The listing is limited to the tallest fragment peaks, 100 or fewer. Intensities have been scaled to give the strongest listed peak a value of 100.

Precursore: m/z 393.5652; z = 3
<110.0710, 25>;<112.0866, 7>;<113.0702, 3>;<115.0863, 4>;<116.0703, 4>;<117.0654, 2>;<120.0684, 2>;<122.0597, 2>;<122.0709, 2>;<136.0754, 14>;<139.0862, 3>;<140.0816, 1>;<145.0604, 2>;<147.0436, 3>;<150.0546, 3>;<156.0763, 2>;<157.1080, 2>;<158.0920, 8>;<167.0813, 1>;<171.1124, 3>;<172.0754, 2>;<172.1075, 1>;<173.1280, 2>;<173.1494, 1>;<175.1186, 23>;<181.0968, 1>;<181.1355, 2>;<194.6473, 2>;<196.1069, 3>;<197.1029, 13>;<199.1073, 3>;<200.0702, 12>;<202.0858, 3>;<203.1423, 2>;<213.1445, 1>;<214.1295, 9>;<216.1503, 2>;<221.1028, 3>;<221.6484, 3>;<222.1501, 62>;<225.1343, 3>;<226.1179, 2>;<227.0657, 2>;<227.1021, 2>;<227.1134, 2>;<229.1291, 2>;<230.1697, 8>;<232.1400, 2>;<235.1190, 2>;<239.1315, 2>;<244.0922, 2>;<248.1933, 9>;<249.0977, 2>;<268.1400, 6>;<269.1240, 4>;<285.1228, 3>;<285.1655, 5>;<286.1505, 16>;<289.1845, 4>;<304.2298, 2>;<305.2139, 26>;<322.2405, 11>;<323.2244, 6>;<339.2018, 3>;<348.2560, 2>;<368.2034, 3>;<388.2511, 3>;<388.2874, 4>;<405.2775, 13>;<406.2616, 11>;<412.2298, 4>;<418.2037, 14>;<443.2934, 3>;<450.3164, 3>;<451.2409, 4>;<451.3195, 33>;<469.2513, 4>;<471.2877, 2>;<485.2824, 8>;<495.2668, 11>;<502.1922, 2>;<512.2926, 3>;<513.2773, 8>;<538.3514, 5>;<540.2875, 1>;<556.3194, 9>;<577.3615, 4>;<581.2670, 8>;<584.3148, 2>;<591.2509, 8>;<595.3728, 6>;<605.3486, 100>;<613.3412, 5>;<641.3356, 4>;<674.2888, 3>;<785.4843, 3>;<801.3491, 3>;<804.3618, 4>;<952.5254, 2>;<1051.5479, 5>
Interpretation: GRPTTAGSK[+304.2071] - 0.99
Modified residues: a TMTpro tag on K9
Molecular formula: C43[13C]7H88N14[15N]2O16
Precursor mass error: -0.2 ppm
Share of listed intensity explained: 24%
Bond coverage: 6 of 8
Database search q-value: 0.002
Source protein: Unconventional myosin-Ie (Myo1e, E9Q634)
Taxon: Mus musculus
Order taken from the database: G1-R2, P3-T4
Marked peaks:
112.0866  Imm-R-NH3
197.1029  b2-NH3+
214.1295  b2+
289.1845  y3-H2O++
305.2139  tag ion
412.2298  b4+
451.3195  y1+
485.2824  a5+
495.2668  b5-H2O+
513.2773  b5+
538.3514  y2+
556.3194  a6+
577.3615  y3-H2O+
584.3148  b6+
595.3728  y3+
613.3412  a7+
641.3356  b7+

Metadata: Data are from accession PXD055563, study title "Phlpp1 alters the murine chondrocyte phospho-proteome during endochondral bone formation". The analysed material came from Mus musculus. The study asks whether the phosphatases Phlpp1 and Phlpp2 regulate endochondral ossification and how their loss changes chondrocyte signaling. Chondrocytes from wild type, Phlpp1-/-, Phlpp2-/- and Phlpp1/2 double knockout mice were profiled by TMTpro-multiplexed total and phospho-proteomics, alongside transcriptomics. Sample conditions: material: chondrocytes; extract: total protein (unenriched); fraction: 05. For digestion, trypsin was used. The instrument used was Orbitrap Fusion Lumos.